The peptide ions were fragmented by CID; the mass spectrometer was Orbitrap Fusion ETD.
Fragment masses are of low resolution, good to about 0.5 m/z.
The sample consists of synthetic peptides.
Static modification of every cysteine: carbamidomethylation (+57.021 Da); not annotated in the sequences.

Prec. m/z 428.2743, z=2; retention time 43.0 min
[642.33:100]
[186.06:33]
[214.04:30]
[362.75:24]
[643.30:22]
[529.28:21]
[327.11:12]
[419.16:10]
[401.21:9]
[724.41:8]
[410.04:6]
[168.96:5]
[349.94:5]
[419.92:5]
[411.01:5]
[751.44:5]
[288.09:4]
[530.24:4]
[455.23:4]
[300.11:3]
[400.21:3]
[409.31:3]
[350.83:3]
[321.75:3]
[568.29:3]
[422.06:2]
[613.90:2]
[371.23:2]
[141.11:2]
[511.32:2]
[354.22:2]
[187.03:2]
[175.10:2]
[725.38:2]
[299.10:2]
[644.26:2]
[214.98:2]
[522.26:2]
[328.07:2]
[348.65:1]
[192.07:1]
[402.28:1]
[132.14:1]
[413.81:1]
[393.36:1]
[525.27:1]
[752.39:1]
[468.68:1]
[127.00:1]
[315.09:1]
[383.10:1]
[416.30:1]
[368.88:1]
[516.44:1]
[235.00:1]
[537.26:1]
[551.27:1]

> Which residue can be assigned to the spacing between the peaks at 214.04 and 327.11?
The gap amounts to 113.07; the matching residue is leucine or isoleucine (L/I) at residue mass 113.08.

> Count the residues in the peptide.
Number of residues: 7.

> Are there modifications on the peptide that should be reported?
Negative.

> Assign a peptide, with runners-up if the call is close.
NVLQLRL
ID confidence: confident

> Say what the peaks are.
[(186.06, "a2"), (214.04, "b2"), (288.09, "y2"), (321.75, "y5++"), (327.11, "b3"), (371.23, "y6++"), (401.21, "y3"), (402.28, "y3 iso1"), (419.16, "parent-H2O++"), (455.23, "b4"), (511.32, "y4-H2O"), (529.28, "y4"), (530.24, "y4 iso1"), (568.29, "b5"), (642.33, "y5"), (643.30, "y5 iso1")]

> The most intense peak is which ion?
That's y5 at m/z 642.33, in other words the last 5 residues (LQLRL), charge 1+.

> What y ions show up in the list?
y2, y3, y4, y5 and y6.